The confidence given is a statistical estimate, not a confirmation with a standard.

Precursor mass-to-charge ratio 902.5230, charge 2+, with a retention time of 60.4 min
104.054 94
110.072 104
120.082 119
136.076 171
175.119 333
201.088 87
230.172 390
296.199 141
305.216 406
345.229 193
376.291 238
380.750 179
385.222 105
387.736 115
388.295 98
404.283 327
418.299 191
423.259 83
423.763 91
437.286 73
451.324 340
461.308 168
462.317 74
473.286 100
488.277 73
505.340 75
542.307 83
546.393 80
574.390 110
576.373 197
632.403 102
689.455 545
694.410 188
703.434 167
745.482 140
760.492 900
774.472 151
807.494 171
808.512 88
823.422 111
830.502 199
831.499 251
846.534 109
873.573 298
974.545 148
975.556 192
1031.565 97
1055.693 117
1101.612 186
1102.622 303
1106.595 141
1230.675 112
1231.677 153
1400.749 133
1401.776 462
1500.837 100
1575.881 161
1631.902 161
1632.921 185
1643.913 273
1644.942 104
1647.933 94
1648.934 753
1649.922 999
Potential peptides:
1. [TMTpro]-VGIEAAEMLLANLR	99%
Mods: a TMTpro tag on the N-terminus; Neutral mass: 1803.031 Da; Residues the ladder does not order: A6-E7, M8-L10, A11-L13
Identified fragments: 104.054 M immonium, 175.119 y1, 305.216 tag ion, 376.291 a1, 385.222 y3-NH3, 404.283 b1, 461.308 b2, 473.286 y4, 542.307 y10-H2O(2+), 546.393 a3, 574.390 b3, 703.434 b4, 774.472 b5, 830.502 y7, 974.545 b7, 1101.612 y10, 1230.675 y11, 1231.677 y11 iso1, 1400.749 y13

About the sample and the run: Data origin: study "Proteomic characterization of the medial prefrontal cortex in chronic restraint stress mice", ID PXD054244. The biological source of the sample is Mus musculus. Digest: trypsin. Instrument: Orbitrap Fusion Lumos.